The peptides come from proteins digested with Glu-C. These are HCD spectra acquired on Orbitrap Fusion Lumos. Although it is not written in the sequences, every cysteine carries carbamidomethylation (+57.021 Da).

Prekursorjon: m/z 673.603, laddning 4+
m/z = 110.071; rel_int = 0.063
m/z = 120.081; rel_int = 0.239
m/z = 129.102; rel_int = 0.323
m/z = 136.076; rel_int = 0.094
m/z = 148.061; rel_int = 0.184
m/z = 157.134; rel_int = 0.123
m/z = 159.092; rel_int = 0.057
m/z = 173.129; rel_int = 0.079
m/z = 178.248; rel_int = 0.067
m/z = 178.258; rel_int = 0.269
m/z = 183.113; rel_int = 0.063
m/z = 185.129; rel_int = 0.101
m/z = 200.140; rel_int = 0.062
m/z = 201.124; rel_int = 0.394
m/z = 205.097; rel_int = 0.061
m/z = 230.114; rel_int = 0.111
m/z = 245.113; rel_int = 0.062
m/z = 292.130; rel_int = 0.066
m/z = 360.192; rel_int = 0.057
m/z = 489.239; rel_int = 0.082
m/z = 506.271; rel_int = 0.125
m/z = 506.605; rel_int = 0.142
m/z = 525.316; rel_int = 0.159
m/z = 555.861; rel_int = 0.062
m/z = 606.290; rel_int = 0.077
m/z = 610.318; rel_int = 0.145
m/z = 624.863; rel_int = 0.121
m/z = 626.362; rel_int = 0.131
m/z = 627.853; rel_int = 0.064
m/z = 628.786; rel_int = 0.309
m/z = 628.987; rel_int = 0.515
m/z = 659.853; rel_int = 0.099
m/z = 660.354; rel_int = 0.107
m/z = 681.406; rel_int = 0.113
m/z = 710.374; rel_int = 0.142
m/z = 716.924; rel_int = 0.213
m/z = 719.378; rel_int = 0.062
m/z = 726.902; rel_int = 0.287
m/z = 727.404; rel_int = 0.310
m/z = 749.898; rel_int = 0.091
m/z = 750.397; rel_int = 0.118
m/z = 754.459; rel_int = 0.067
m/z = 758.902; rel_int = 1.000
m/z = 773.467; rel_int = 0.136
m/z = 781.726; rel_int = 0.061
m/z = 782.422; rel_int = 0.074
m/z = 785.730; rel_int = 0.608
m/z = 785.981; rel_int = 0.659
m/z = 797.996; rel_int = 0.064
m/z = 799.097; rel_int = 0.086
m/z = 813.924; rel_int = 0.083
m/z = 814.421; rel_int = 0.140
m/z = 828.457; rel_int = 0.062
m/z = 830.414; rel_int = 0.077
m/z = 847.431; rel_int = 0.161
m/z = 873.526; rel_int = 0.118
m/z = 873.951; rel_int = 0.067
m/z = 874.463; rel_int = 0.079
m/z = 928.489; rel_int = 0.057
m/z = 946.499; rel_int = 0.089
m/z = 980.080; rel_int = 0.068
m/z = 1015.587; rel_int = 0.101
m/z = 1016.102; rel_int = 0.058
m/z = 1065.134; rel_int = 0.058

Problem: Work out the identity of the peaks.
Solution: y5 (525.316), y6 +T (626.362), y7 +K (754.459), y11²⁺ (610.318), y12²⁺ +V (659.853), y13²⁺ +T (710.374), y14²⁺ +P (758.902), y14³⁺ (506.271), b2 +FG (205.097), b3 +S (292.130), b6 +LSN (606.290), b7 +L (719.378), b8 +Q (847.431), b9 +V (946.499), y12-CH4SO²⁺ (627.853), y14-CH4SO²⁺ (726.902), y14-H2O²⁺ (749.898), y14-NH3²⁺ (750.397), y15-H2O²⁺ (813.924), y15-NH3²⁺ (814.421), b8-NH3 (830.414), b9-H2O (928.489), F immonium (120.081), y14³⁺ M+1 (506.605), y12²⁺ M+1 (660.354), y14-CH4SO²⁺ M+1 (727.404)

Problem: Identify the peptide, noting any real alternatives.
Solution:
1. FGSLSNLQVTQPTVGM[+15.9949]NFKTPRGPV (confidence 99%)

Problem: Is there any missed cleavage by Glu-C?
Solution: The peptide contains none.

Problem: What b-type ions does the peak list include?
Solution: b2, b3, b6, b7, b8 and b9.

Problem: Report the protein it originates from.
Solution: Small ribosomal subunit protein eS17 (RPS17, P08708), residues 111 to 135.